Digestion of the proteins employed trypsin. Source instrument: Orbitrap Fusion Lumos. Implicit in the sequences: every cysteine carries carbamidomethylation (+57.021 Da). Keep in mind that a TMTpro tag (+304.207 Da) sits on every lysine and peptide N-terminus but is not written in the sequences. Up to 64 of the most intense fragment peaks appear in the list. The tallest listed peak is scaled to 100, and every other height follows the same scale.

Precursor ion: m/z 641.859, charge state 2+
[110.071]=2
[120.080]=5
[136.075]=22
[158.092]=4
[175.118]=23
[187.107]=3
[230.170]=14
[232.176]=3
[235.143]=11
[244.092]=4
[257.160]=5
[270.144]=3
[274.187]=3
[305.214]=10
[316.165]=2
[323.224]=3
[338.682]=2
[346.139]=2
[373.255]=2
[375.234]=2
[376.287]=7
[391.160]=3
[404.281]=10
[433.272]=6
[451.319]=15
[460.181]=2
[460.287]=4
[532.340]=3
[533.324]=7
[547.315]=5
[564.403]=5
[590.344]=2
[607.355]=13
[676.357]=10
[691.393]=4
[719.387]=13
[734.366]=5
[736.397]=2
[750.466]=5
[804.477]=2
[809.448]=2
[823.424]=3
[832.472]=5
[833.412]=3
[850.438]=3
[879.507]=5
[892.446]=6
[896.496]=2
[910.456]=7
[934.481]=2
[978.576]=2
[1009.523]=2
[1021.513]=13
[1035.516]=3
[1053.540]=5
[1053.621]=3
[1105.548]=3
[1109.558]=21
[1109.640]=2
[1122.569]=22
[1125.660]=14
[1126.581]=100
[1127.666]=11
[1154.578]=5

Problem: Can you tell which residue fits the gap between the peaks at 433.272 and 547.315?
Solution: The observed gap, 114.043, agrees with the residue mass of asparagine (N), 114.043.

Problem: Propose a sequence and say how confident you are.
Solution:
* QNEFSVVR (confidence 99%)

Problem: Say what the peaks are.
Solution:
imm. F 120.08
y1-NH3 158.09
y1 175.12
y2-NH3 257.16
y2 274.19
tag ion 305.21
y3 373.26
internal-NEF 391.16
b1 433.27
y4 460.29
b2 547.32
y5 607.36
b3 676.36
y6 736.40
b4 823.42
y7-NH3 833.41
y7 850.44
b5-H2O 892.45
b5 910.46
b6 1009.52

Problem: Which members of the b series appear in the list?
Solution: b1, b2, b3, b4, b5 and b6.

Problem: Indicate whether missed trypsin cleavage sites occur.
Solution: No site was missed.

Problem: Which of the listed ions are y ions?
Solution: y1, y2, y3, y4, y5, y6 and y7.

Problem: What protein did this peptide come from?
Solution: Sorting nexin-6 (Snx6, Q6P8X1), residues 61 to 68.